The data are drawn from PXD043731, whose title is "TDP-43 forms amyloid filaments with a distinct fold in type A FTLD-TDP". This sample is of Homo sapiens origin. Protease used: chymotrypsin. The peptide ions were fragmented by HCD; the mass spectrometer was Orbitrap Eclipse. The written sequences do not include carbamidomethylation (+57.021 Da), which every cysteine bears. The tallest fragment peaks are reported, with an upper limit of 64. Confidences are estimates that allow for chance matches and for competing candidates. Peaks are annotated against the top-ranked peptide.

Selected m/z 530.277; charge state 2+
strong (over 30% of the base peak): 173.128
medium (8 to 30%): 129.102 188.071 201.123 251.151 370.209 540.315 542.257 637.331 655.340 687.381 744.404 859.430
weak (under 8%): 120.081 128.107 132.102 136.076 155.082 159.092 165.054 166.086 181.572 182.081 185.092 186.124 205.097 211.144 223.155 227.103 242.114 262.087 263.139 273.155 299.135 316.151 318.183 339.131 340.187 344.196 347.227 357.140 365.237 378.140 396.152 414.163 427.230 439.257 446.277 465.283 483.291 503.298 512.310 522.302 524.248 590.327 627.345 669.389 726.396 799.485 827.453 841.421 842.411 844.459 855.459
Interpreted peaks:
y1+ 205.097
y2+ 318.183
y3+ 446.277
y4+ 503.298
y5+ 590.327
y6+ 687.381
y6++ 344.196
y7+ 744.404
y8+ 859.430
b2+ 201.123
b3+ 316.151
b9+ 855.459
y7-H2O+ 726.396
y8-H2O+ 841.421
y8-NH3+ 842.411
a2+ 173.128
GP internal 155.082
PS internal 185.092
GK internal 186.124
GPS internal 242.114
SGK internal 273.155
GPSG internal 299.135
DGPS internal 357.140
PSGK internal 370.209
PSGKL internal 483.291
immonium W 159.092
Possible peptides: {"TVDGPSGKLW": "99%"}
Monoisotopic mass: 1058.5397 Da; Matched intensity: 58%; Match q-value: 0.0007; Protein's organism: Homo sapiens; Measured neutral mass: 1058.539 Da; Specificity: one end was not made by the enzyme